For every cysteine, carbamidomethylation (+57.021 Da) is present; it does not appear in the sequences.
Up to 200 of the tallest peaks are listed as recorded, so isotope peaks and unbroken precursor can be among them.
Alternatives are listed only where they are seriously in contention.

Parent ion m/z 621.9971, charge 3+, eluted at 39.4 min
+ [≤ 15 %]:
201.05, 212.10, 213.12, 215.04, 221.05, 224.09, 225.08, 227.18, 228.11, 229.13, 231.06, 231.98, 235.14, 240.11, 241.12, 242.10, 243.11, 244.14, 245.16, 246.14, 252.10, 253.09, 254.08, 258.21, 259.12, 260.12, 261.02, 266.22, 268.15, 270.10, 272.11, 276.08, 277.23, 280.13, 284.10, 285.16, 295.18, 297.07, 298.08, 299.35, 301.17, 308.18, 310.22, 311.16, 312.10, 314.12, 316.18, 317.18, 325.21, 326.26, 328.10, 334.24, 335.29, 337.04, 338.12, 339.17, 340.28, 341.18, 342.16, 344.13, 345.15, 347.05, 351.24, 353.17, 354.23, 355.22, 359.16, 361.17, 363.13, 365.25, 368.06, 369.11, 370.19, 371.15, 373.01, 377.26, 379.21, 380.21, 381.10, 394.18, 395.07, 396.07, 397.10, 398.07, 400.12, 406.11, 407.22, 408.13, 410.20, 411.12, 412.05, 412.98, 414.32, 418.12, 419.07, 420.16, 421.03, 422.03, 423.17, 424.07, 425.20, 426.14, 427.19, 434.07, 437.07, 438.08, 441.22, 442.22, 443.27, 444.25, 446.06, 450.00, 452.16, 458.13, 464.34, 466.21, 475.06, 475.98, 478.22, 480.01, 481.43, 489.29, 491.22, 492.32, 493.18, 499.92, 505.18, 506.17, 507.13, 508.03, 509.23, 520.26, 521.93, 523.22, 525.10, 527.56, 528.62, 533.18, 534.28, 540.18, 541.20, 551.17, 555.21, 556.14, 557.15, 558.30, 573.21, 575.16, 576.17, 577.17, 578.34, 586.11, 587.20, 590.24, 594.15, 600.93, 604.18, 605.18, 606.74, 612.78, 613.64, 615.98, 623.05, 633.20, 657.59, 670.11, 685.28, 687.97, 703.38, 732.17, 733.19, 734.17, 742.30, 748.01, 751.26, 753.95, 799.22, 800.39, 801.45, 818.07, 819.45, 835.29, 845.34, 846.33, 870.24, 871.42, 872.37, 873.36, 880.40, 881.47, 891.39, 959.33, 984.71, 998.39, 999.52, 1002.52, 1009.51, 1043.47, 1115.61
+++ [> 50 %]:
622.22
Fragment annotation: 363.13 is y3 +MGR; 478.22 is y4 +D; 799.22 is y7 +PSH; 998.39 is y9 +AQ; 227.18 is b2 +LI; 284.10 is b3 +G; 381.10 is b4 +P; 438.08 is b5 +G; 551.17 is b6 +I; 800.39 is y7 M+1; 999.52 is y9 M+1
Best hit: LIGPGITTIAQPSHDMGR, probability 99%
Formula: C80H134N24O25S; Calculated monoisotopic mass: 1862.9673 Da; Source protein: HTH-type transcriptional regulator KdgR (kdgR, P50844); Species: Bacillus subtilis; Stretches of unproven order: T7-I9, A10-Q11, P12-H14, M16-R18

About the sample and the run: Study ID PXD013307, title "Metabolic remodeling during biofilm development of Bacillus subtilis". Source organism: Bacillus subtilis subsp. subtilis NCIB 3610 = ATCC 6051 = DSM 10. Conditions of this sample: strain: NCIB 3610; material: pellicle biofilm cells; time: 28 h. The protein sample was treated with trypsin for digestion. Frag. method: HCD. Expect fragment mass errors of up to 0.5 m/z.